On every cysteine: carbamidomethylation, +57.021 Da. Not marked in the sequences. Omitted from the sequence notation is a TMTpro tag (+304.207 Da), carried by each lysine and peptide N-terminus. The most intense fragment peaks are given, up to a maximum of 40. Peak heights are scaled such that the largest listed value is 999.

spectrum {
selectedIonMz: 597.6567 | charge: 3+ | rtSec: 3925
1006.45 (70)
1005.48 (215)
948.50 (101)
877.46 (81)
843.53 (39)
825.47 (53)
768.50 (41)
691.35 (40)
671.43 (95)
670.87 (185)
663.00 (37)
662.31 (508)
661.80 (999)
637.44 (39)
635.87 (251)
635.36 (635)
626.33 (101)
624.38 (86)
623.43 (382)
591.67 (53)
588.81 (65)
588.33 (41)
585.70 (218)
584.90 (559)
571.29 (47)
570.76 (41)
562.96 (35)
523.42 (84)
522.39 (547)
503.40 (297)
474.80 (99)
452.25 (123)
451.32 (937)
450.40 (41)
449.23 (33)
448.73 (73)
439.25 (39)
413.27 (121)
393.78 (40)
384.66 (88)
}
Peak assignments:
393.78 → y4++
413.27 → y5-H2O++
439.25 → b5++
451.32 → y1
452.25 → y1 M+1
474.80 → b6++
503.40 → b7++
522.39 → y2
523.42 → y2 M+1
584.90 → b8++
623.43 → y3
624.38 → y3 M+1
626.33 → b9-H2O++
635.36 → b9++
661.80 → b10-H2O++
691.35 → b3
768.50 → y4-H2O
825.47 → y5-H2O
843.53 → y5
877.46 → b5
948.50 → b6
1005.48 → b7
1006.45 → b7 M+1
Proposed sequence: EAWADAGYTAK (confident)
Molecular formula: C69[13C]14H125N15[15N]4O24 | Calculated mass: 1789.9496 Da | Share of listed intensity explained: 75% | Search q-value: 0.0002 | Source protein: 3-oxoacyl-[acyl-carrier-protein] synthase 2 (KY5_2468, A0A291Q7I7) | Organism: Streptomyces formicae | Order not fixed by the main ion series: E1-W3, A4-D5

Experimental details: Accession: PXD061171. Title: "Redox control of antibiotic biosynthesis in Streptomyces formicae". This one is from Streptomyces formicae. The protease used was trypsin. Spectra were recorded on Orbitrap Eclipse using CID fragmentation. MS2 resolution: low (0.5 m/z tolerance).